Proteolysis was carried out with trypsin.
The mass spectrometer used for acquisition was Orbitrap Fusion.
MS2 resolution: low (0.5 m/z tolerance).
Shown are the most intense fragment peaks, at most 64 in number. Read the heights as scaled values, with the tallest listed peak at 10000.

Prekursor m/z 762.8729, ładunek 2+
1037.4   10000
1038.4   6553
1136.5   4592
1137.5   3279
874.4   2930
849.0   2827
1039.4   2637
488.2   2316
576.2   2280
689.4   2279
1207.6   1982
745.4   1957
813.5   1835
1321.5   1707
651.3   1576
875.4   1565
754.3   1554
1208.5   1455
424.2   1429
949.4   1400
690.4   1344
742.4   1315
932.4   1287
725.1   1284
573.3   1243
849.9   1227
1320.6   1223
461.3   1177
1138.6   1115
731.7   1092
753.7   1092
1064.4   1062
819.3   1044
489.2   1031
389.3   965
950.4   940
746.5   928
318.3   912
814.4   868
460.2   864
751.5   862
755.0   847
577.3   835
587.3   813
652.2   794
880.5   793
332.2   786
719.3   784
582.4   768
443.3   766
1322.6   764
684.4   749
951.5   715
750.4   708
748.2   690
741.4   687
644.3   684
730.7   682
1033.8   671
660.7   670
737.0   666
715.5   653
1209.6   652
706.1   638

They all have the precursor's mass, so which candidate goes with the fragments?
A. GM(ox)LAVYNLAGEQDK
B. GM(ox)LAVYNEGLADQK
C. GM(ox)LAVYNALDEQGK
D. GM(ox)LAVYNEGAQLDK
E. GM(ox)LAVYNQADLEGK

It's C: GM(ox)LAVYNALDEQGK. Count the b and y ions that match: 12 for A, 13 for B, 17 for C, 11 for D and 11 for E.

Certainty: firm, 99%
Interpreted peaks:
| m/z | ion |
|---|---|
| 332.2 | y3 |
| 461.3 | y4 |
| 576.2 | y5 |
| 689.4 | y6 |
| 874.4 | y8 |
| 1037.4 | y9 |
| 1136.5 | y10 |
| 1207.6 | y11 |
| 1320.6 | y12 |
| 660.7 | y12²⁺ |
| 318.3 | b3 |
| 389.3 | b4 |
| 488.2 | b5 |
| 651.3 | b6 |
| 949.4 | b9 |
| 1064.4 | b10 |
| 1321.5 | b12 |
| 443.3 | y4-H2O |
| 748.2 | b7-NH3 |
| 819.3 | b8-NH3 |
| 932.4 | b9-NH3 |
| 460.2 | a5 |
| 753.7 | p-H2O²⁺ |
| 489.2 | b5 iso1 |
| 577.3 | y5 iso1 |
| 652.2 | b6 iso1 |
| 690.4 | y6 iso1 |
| 875.4 | y8 iso1 |
| 950.4 | b9 iso1 |
| 1038.4 | y9 iso1 |
| 1137.5 | y10 iso1 |
| 1208.5 | y11 iso1 |
| 1322.6 | b12 iso1 |